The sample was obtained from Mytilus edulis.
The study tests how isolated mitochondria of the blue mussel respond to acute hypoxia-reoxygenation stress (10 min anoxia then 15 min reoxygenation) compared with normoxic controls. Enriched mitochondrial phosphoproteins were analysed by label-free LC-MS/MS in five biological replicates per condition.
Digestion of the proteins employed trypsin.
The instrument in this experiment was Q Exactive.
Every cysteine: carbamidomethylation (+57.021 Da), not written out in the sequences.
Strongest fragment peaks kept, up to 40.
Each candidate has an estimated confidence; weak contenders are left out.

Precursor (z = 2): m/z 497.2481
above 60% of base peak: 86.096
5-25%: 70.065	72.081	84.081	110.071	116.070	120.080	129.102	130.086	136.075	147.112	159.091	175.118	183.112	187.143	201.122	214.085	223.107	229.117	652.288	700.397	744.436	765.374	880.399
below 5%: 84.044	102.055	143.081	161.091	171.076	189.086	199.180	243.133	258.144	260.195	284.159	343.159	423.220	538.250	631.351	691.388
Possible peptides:
- LDLNDFEK	firm, 99%
Modified residues: none; Formula: C44H68N10O16; Theoretical neutral mass: 992.4815 Da; Matched intensity: 58%; Backbone bonds with an ion: 6 of 7
Fragment assignments:
147.11 → y1
423.22 → y3
538.25 → y4
652.29 → y5
765.37 → y6
880.40 → y7
229.12 → b2
129.10 → y1-18
130.09 → y1-17
258.14 → y2-18
201.12 → a2
343.16 → internal DLN
84.04 → E-18 immonium
84.08 → K-17 immonium
86.10 → L/I immonium
102.06 → E immonium
120.08 → F immonium